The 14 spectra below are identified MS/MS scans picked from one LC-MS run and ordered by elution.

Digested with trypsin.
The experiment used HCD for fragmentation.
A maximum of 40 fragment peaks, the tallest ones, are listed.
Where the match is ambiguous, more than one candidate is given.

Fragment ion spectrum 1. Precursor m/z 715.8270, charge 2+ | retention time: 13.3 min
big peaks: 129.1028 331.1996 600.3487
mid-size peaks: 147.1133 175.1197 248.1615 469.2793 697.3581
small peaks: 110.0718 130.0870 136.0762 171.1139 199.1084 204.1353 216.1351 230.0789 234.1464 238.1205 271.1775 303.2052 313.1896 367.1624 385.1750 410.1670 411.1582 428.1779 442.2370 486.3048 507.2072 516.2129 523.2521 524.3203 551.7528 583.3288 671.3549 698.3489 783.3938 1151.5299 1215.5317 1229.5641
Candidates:
1. SKDEAM[Oxidation]NDYITK | high, 90%
Fragment matches: {"y1-H2O": 129.1028, "y1-NH3": 130.0870, "imm Y": 136.0762, "y1": 147.1133, "b2-NH3": 199.1084, "b2": 216.1351, "y2": 248.1615, "y10": 1215.5317}

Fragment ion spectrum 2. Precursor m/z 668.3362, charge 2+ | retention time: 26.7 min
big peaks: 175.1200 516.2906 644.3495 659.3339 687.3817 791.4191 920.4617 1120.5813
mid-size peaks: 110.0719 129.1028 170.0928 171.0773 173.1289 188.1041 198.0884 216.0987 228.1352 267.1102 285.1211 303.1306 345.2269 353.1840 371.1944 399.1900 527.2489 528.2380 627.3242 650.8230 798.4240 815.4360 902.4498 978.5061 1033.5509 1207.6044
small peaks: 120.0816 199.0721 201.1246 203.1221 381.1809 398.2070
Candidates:
1. QSSIEFQGNAVR | very high, 99%
Fragment matches: {"imm F": 120.0816, "int(SI-CO)": 173.1289, "y1": 175.1200, "a2": 188.1041, "b2-H2O": 198.0884, "b2-NH3": 199.0721, "int(SI)": 201.1246, "b2": 216.0987, "b3-H2O": 285.1211, "b3": 303.1306, "y3": 345.2269, "b4-H2O": 398.2070, "b4-NH3": 399.1900, "y5": 516.2906, "b5-H2O": 527.2489, "b5-NH3": 528.2380, "y6-NH3": 627.3242, "y6": 644.3495, "precursor-H2O++": 659.3339, "y7": 791.4191, "y8-H2O": 902.4498, "y8": 920.4617, "y9": 1033.5509, "y10": 1120.5813, "y11": 1207.6044}

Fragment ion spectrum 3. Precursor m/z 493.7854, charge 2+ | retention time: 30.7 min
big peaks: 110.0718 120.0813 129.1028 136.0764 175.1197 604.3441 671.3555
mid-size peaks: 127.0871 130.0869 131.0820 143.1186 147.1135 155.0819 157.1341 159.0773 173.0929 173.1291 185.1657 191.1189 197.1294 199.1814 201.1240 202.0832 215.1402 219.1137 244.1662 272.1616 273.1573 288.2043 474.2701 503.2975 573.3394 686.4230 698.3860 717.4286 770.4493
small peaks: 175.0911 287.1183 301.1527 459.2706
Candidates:
1. SGGVIVLEGR | high, 85%
2. another sequence or form | very low, 15%
Fragment matches: {"y1": 175.1197, "b3": 202.0832, "a4": 273.1573, "b4": 301.1527, "y4": 474.2701, "y5": 573.3394, "y6": 686.4230}

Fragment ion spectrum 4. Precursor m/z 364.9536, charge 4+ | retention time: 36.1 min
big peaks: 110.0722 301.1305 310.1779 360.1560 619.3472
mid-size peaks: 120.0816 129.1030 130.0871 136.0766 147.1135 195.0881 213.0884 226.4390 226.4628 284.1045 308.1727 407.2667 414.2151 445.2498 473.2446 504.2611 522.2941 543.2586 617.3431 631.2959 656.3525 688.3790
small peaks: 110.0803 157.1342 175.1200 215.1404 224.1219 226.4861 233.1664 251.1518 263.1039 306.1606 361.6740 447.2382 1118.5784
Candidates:
1. LYHLEIALGHYK | very high, 99%
Fragment matches: {"imm H": 110.0722, "y1-H2O": 129.1030, "y1-NH3": 130.0871, "imm Y": 136.0766, "y1": 147.1135, "y3++": 224.1219, "int(LGH)": 308.1727, "y2": 310.1779, "b3": 414.2151, "y3": 447.2382, "y4": 504.2611, "y9++": 522.2941, "int(YHLE)": 543.2586, "y5": 617.3431, "y6": 688.3790}

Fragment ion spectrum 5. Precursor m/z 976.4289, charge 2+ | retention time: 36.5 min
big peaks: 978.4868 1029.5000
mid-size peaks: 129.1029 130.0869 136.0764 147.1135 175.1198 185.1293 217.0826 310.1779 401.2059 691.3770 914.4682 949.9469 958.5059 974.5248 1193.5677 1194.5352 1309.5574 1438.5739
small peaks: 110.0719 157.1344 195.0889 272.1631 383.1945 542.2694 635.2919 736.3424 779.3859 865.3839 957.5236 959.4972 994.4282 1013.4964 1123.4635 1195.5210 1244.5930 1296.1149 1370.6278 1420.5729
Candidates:
1. LASEIEDAEEETTEEEK | very high, 99%
Fragment matches: {"y1-H2O": 129.1029, "y1-NH3": 130.0869, "y1": 147.1135, "a2": 157.1344, "b2": 185.1293, "b3": 272.1631, "b4-H2O": 383.1945, "b4": 401.2059, "y5": 635.2919, "y6": 736.3424, "y7": 865.3839, "y8": 994.4282, "y9": 1123.4635, "y12-H2O": 1420.5729, "y12": 1438.5739}

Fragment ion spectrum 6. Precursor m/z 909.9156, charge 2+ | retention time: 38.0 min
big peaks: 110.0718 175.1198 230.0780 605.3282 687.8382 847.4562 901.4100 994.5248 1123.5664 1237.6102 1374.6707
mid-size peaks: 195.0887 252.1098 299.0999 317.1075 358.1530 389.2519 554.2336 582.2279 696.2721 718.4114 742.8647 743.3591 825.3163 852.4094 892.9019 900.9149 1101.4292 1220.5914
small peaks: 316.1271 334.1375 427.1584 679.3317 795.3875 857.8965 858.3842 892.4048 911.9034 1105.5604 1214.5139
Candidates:
1. DNSQHNEFEISETLR | very high, 99%
Fragment matches: {"imm H": 110.0718, "y1": 175.1198, "b2": 230.0780, "int(HN)": 252.1098, "b3-H2O": 299.0999, "b3": 317.1075, "y3": 389.2519, "b4-H2O": 427.1584, "a5": 554.2336, "b5": 582.2279, "y5": 605.3282, "y11-NH3++": 679.3317, "y11++": 687.8382, "b6": 696.2721, "y6": 718.4114, "y12-H2O++": 742.8647, "y12-NH3++": 743.3591, "y13++": 795.3875, "b7": 825.3163, "y7": 847.4562, "y14++": 852.4094, "precursor-H2O++": 900.9149, "precursor-NH3++": 901.4100, "y8": 994.5248, "b9": 1101.4292, "y9-H2O": 1105.5604, "y9": 1123.5664, "b10": 1214.5139, "y10-NH3": 1220.5914, "y10": 1237.6102, "y11": 1374.6707}

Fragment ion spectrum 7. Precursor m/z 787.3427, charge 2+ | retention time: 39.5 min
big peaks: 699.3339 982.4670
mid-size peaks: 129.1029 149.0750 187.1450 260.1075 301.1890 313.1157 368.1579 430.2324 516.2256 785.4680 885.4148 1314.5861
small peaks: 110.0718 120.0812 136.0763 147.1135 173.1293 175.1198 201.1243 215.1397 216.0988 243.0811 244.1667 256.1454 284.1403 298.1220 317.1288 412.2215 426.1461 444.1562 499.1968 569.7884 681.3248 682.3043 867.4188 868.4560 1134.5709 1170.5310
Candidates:
1. MQGSGMPWPGDEGPK | very high, 99%
Fragment matches: {"y1-H2O": 129.1029, "y1": 147.1135, "b2-NH3": 243.0811, "y2": 244.1667, "int(PW-CO)": 256.1454, "b2": 260.1075, "int(PW)": 284.1403, "y3": 301.1890, "b3": 317.1288, "y4-H2O": 412.2215, "y4": 430.2324, "b5-NH3": 444.1562, "y7-H2O": 681.3248, "y7-NH3": 682.3043, "y7": 699.3339, "y8": 885.4148, "y9": 982.4670, "y11": 1170.5310, "y13": 1314.5861}

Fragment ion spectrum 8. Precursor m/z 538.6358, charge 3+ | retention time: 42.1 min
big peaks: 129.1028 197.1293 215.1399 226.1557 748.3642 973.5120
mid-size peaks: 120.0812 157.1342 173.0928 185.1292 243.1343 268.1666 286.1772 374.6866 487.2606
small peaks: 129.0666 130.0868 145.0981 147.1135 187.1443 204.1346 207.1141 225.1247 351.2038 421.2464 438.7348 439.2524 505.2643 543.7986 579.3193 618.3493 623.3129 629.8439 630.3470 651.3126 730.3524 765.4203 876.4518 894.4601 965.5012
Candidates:
1. EILTALPKPGGGEFGK | very high, 99%
Fragment matches: {"imm F": 120.0812, "y1-H2O": 129.1028, "y1-NH3": 130.0868, "int(TA-CO)": 145.0981, "y1": 147.1135, "int(AL-CO)": 157.1342, "int(TA)": 173.0928, "int(AL)": 185.1292, "y2": 204.1346, "a2": 215.1399, "b2-H2O": 225.1247, "int(PK)": 226.1557, "b2": 243.1343, "int(LTA-H2O)": 268.1666, "int(LTA)": 286.1772, "y3": 351.2038, "y8++": 374.6866, "y9++": 438.7348, "b4-H2O": 439.2524, "y10++": 487.2606, "y11++": 543.7986, "y12++": 579.3193, "y13++": 629.8439, "y13++ 13C": 630.3470, "y7": 651.3126, "y8-H2O": 730.3524, "y8": 748.3642, "y9": 876.4518, "y10": 973.5120}

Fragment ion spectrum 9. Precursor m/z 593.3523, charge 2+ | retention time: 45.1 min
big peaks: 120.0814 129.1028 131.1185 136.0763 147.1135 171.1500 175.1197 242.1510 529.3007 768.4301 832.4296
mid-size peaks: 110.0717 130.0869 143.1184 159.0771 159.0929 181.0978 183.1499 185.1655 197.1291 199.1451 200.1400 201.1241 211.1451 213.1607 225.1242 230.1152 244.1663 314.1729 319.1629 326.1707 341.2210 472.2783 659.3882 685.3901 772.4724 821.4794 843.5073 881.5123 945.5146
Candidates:
1. SAALAIVTLNGR | high, 90%
Fragment matches: {"b2": 159.0771, "y1": 175.1197, "b3": 230.1152, "y6": 659.3882, "y7": 772.4724, "y8": 843.5073}

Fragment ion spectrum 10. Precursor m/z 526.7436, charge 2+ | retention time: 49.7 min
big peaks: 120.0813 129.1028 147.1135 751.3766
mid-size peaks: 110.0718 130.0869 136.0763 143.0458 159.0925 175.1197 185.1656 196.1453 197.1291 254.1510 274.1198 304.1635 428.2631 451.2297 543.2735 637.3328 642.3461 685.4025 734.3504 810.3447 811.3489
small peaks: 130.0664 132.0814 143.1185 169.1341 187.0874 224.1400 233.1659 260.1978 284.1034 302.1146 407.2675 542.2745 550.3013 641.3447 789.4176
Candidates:
1. DWNSVFER | very high, 99%
Fragment matches: {"imm F": 120.0813, "imm W": 159.0925, "y1": 175.1197, "a2": 274.1198, "b2-H2O": 284.1034, "b2": 302.1146, "y2": 304.1635, "y3": 451.2297, "y4": 550.3013, "y5": 637.3328, "y6-NH3": 734.3504, "y6": 751.3766}

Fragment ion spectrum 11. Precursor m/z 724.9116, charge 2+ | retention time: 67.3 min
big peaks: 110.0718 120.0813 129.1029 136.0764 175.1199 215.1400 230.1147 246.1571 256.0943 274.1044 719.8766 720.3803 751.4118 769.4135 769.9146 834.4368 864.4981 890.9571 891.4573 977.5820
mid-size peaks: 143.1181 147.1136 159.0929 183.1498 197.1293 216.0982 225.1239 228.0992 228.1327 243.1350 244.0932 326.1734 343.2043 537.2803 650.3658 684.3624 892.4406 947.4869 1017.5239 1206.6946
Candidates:
1. EITQLLTLTNFR | very high, 99%
Fragment matches: {"imm F": 120.0813, "y1": 175.1199, "a2": 215.1400, "b2-H2O": 225.1239, "b2": 243.1350, "b3-H2O": 326.1734, "y4": 537.2803, "y5": 650.3658, "y6": 751.4118, "y7": 864.4981, "y8": 977.5820, "y10": 1206.6946}

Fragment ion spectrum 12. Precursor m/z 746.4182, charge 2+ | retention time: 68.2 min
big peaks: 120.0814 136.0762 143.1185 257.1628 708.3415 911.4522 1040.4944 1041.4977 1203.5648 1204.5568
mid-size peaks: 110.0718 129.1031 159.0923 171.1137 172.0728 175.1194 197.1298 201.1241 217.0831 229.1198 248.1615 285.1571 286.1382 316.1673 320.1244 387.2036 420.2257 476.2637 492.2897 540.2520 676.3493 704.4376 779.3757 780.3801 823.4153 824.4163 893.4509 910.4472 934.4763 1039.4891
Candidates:
1. VAENNFIVIMLTK | high, 90%
Fragment matches: {"imm F": 120.0814, "y1-H2O": 129.1031, "a2": 143.1185, "b2": 171.1137, "y2": 248.1615, "y4": 492.2897, "y6": 704.4376}

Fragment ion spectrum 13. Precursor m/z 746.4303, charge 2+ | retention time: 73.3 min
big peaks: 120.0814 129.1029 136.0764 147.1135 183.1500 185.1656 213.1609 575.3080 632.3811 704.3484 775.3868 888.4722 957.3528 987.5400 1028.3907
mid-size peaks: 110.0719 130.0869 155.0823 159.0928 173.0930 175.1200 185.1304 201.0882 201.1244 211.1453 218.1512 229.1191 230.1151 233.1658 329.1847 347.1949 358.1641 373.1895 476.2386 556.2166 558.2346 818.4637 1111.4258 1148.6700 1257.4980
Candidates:
1. VIMPLEVVLTSYK | high, 90%
Fragment matches: {"y1-H2O": 129.1029, "y1-NH3": 130.0869, "imm Y": 136.0764, "y1": 147.1135, "a2": 185.1656, "b2": 213.1609, "y6-NH3++": 347.1949, "y10": 1148.6700}

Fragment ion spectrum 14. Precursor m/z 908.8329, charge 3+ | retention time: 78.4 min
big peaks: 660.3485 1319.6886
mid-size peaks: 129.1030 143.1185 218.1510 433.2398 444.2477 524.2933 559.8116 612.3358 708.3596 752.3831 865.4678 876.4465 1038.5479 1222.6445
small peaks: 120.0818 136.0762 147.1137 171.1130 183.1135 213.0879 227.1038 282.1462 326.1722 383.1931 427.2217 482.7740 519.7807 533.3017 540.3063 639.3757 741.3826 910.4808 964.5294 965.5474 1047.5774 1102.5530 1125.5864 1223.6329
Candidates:
1. GIPDLPSELLVTAVPPSPTVEPAPEAK | high, 90%
Fragment matches: {"y1-H2O": 129.1030, "a2": 143.1185, "y1": 147.1137, "b2": 171.1130, "int(PD)": 213.0879, "y2": 218.1510, "int(EP)": 227.1038, "int(PPS)": 282.1462, "int(IPD)": 326.1722, "b4": 383.1931, "y4-NH3": 427.2217, "y4": 444.2477, "y10++": 519.7807, "int(PSELL)": 540.3063, "y6": 612.3358, "int(PSELLV)": 639.3757, "y13++": 660.3485, "y7": 741.3826, "y10": 1038.5479, "y11": 1125.5864, "y12": 1222.6445, "y13": 1319.6886}